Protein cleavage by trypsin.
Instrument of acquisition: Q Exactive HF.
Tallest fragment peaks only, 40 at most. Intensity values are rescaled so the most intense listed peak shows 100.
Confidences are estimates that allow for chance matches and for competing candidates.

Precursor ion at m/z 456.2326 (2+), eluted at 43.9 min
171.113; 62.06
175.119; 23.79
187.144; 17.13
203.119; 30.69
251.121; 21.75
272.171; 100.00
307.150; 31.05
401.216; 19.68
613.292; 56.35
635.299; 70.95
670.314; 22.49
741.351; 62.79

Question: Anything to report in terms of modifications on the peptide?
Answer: No, there is none to report.

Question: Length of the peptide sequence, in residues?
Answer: 9 amino acid residues.

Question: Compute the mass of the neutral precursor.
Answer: 910.451 Da; that is (m/z − 1.00728) times 2.

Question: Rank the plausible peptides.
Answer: GLAGPDEPR, almost certain, 99%

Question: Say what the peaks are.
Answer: 272.171 is y2; 741.351 is y7; 171.113 is b2; 613.292 is y5; 307.150 is y5++; 175.119 is y1; 670.314 is y6; 401.216 is y3

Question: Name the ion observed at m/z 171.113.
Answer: m/z 171.113 is due to b2, that is, the first 2 residues (GL), charge 1+.

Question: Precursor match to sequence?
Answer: By calculation the m/z is 456.2327, which means an error of -0.2 ppm.